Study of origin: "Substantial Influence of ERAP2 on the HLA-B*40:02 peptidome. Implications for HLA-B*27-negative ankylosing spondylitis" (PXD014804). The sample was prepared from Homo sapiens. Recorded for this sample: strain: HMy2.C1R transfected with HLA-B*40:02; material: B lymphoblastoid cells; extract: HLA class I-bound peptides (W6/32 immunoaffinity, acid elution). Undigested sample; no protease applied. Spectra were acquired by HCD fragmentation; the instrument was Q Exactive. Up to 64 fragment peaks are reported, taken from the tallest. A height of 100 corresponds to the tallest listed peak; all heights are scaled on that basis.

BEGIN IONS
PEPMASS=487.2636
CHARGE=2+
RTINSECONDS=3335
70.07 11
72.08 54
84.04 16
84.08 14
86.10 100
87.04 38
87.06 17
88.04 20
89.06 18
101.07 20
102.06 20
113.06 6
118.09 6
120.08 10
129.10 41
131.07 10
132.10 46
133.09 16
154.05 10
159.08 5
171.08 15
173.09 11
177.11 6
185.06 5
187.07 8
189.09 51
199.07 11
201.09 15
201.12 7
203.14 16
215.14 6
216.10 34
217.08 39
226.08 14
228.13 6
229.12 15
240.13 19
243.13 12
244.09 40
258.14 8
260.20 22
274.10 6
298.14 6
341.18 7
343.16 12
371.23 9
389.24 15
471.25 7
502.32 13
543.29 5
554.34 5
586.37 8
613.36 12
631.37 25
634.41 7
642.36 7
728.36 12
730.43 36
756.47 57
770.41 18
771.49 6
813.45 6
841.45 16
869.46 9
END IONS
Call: NEVEIEKL [99%]
Modified residues: none
Elemental formula: C42H72N10O16
Theoretical neutral mass: 972.5128 Da
Mass error: -0.1 ppm
Intensity explained: 50%
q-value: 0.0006
Protein: Structural maintenance of chromosomes protein 1A (SMC1A, Q14683)
Location: 231-238
Identified fragments: 132.10 y1, 260.20 y2, 389.24 y3, 502.32 y4, 631.37 y5, 730.43 y6, 244.09 b2, 343.16 b3, 371.23 y3-H2O, 613.36 y5-H2O, 226.08 b2-H2O, 87.06 a1, 216.10 a2, 201.12 int EV-CO, 215.14 int EI-CO, 229.12 int EV, 240.13 int EK-H2O, 243.13 int EI, 258.14 int EK, 471.25 int EVEI, 72.08 immonium V, 84.04 immonium E-H2O, 84.08 immonium K-NH3, 86.10 immonium L/I, 102.06 immonium E